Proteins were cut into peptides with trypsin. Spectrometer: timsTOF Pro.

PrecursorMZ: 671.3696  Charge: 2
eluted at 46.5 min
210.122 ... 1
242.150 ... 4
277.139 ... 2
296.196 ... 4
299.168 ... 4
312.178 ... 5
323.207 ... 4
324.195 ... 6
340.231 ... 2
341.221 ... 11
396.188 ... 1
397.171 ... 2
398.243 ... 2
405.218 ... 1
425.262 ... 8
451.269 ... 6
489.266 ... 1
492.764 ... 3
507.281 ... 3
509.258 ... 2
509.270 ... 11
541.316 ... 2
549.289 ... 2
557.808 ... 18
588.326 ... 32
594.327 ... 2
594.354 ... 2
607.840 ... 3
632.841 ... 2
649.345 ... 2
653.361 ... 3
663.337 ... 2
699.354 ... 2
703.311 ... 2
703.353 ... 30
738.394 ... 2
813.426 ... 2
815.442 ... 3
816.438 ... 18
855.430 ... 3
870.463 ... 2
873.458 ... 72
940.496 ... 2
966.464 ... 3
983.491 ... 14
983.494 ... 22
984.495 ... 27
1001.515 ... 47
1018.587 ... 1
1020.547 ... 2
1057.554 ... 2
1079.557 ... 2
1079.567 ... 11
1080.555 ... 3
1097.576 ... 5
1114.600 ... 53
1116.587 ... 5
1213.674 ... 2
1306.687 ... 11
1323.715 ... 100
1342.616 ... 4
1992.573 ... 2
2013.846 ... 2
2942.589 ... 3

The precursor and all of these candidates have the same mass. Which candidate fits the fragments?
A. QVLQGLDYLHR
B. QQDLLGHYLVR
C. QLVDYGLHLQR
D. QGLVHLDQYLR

A.

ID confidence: 0.99
Fragment annotation:
873.458,y7
1114.600,y9
1001.515,y8
588.326,y4
703.353,y5
984.495,y8-NH3
557.808,y9++
816.438,y6
341.221,b3
509.270,b5-NH3
425.262,y3
451.269,b4-H2O
324.195,b3-NH3
312.178,y2
1097.576,y9-NH3
242.150,int LQ
323.207,b3-H2O
1213.674,y10
398.243,int VLQG
549.289,y9-NH3++
210.122,b2-H2O